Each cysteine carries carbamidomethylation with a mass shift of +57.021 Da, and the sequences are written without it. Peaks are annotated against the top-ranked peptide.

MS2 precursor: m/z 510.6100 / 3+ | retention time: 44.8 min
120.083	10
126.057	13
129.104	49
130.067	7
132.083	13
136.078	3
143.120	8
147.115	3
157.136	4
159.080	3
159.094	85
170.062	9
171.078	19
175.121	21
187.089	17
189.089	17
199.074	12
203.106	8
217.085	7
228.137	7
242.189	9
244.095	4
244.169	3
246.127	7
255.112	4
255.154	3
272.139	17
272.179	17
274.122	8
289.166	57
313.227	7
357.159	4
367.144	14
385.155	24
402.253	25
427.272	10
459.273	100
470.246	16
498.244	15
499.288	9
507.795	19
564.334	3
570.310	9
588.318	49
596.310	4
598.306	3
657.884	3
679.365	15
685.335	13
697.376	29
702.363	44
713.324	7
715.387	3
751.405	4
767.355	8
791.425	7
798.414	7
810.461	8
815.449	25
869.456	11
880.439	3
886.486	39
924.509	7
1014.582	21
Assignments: 175.12 -> y1 +R, 289.17 -> y2 +N, 402.25 -> y3 +I, 459.27 -> y4 +G, 588.32 -> y5 +E, 702.36 -> y6 +N, 815.45 -> y7 +L, 886.49 -> y8 +A, 1014.58 -> y9 +K, 507.80 -> y9(2+), 564.33 -> y10(2+) +I, 217.09 -> b2 +ES, 715.39 -> b6, 272.14 -> y2-NH3, 570.31 -> y5-H2O, 685.34 -> y6-NH3, 798.41 -> y7-NH3, 869.46 -> y8-NH3, 199.07 -> b2-H2O, 385.16 -> b3-H2O, 498.24 -> b4-H2O, 697.38 -> b6-H2O, 810.46 -> b7-H2O, 924.51 -> b8-H2O, 189.09 -> a2, 228.14 -> internal LN, 242.19 -> internal IK, 244.10 -> internal NE, 246.13 -> internal SW-CO, 274.12 -> internal SW, 313.23 -> internal IKA, 427.27 -> internal KALN, 159.09 -> imm. W
Call: ESWIKALNEGINR 0.99
Molecular formula: C67H108N20O21; Mass error: +5.5 ppm; Matched intensity: 71%; Stretches of unproven order: E1-S2

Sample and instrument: Source species: Homo sapiens. The enzyme used for digestion was trypsin. Fragmentation technique: HCD.